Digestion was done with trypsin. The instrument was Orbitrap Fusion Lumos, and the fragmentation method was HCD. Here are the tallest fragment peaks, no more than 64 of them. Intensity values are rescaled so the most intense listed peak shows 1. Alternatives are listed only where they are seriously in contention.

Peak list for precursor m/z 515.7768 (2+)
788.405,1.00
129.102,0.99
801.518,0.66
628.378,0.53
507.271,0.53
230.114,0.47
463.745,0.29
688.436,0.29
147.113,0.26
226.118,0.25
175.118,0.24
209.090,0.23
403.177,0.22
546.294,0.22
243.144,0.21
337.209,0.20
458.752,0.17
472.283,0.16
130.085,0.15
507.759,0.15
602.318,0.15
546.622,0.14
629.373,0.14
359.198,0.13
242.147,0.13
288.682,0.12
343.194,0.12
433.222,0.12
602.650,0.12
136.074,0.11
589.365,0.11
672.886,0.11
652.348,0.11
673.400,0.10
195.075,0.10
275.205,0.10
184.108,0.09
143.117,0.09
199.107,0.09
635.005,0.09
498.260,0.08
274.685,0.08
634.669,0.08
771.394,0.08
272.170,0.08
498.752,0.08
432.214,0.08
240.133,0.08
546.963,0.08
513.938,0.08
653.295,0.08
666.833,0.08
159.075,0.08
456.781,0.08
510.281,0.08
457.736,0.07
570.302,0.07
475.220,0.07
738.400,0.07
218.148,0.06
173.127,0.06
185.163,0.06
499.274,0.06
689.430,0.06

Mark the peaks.
175.118 y1 +R, 272.170 y2 +P, 359.198 y3 +S, 472.283 y4 +I, 628.378 y6 +GV, 788.405 y7 +C(+57.02), 458.752 y8^2 +K, 243.144 b2 +NK, 403.177 b3 +C(+57.02), 226.118 b2-NH3

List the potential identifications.
NKC(+57.02)GVISPR (prob. 99%)